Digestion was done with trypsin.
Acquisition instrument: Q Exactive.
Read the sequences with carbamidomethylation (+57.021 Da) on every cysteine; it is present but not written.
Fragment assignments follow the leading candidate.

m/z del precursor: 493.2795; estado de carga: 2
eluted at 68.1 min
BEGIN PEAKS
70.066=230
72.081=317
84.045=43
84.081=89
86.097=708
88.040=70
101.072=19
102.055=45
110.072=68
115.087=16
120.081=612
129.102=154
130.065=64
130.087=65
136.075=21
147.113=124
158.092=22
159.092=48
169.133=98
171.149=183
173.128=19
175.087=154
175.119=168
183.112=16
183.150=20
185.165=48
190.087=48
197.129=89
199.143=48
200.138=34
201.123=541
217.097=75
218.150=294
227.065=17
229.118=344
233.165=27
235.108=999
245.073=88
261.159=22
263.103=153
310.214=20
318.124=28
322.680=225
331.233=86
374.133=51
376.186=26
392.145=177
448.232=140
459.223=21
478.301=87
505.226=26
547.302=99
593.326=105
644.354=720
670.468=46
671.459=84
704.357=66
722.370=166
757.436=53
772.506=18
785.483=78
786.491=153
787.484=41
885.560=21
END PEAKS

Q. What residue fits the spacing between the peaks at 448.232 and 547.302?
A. Spacing 99.070 -> valine (V), residue mass 99.068.

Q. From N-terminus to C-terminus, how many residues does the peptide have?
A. The peptide has 8 residues.

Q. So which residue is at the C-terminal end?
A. Arginine (R)

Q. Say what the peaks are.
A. y1 +R = 175.119 | y3 +IC = 448.232 | y4 +V = 547.302 | y5 +P = 644.354 | y5(2+) = 322.680 | y6 +L = 757.436 | b2 +DL = 229.118 | y1-NH3 = 158.092 | y2-NH3 = 318.124 | a1 = 88.040 | a2 = 201.123 | internal-PV-CO = 169.133 | internal-PV = 197.129 | internal-LPV = 310.214 | immonium P = 70.066 | immonium V = 72.081 | immonium L/I = 86.097

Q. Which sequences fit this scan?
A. DLLPVICR
Conf.: very high
Likely also present: DFEDFIAK [z=2] - y1 = 147.113 | y2 = 218.150 | b2 = 263.103 | y3 = 331.233 | b3 = 392.145 | y4 = 478.301 | y5 = 593.326 | y6 = 722.370